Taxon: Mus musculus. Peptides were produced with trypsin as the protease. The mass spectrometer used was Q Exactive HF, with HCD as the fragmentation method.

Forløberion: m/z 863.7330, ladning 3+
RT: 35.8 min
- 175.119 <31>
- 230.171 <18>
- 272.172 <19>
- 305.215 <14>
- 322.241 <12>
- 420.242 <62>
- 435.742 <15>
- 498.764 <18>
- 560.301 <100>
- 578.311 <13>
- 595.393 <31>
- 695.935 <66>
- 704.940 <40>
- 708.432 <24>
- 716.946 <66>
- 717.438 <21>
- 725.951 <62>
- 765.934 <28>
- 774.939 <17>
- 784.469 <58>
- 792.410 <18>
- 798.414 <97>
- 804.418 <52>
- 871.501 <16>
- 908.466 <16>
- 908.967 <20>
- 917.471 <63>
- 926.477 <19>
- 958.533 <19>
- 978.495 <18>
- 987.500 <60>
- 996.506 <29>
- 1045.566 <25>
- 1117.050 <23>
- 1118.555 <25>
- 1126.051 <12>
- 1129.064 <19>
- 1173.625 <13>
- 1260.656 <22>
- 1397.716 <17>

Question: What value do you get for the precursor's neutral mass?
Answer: M = (m/z − 1.00728) × 3 = 2588.177 Da.

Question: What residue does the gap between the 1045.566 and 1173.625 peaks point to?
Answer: The distance between the peaks is 128.059, which fits the residue mass of glutamine (Q), 128.059.

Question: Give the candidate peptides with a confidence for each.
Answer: [+304.2071]-DAS[+79.9663]PGRGS[+79.9663]HSQSSSPGALTLGR, 95%

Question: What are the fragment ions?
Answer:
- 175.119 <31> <y1+>
- 230.171 <18> <none>
- 272.172 <19> <none>
- 305.215 <14> <intact tag>
- 322.241 <12> <none>
- 420.242 <62> <b1+>
- 435.742 <15> <b6-H3PO4++>
- 498.764 <18> <none>
- 560.301 <100> <b3-H3PO4+>
- 578.311 <13> <y12-H2O++>
- 595.393 <31> <none>
- 695.935 <66> <none>
- 704.940 <40> <none>
- 708.432 <24> <none>
- 716.946 <66> <none>
- 717.438 <21> <none>
- 725.951 <62> <none>
- 765.934 <28> <none>
- 774.939 <17> <none>
- 784.469 <58> <y8+>
- 792.410 <18> <none>
- 798.414 <97> <none>
- 804.418 <52> <none>
- 871.501 <16> <y9+>
- 908.466 <16> <none>
- 908.967 <20> <none>
- 917.471 <63> <y19-H3PO4++>
- 926.477 <19> <none>
- 958.533 <19> <y10+>
- 978.495 <18> <none>
- 987.500 <60> <none>
- 996.506 <29> <none>
- 1045.566 <25> <y11+>
- 1117.050 <23> <none>
- 1118.555 <25> <none>
- 1126.051 <12> <none>
- 1129.064 <19> <none>
- 1173.625 <13> <y12+>
- 1260.656 <22> <y13+>
- 1397.716 <17> <y14+>

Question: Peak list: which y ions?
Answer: y1, y8, y9, y10, y11, y12, y13 and y14.

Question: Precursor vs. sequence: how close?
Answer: Calculated m/z: 863.7308; error: +2.5 ppm.

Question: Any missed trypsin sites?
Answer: The count is 1, after R6.

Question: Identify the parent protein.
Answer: Synapsin-1 (Syn1, O88935), residues 425 to 446.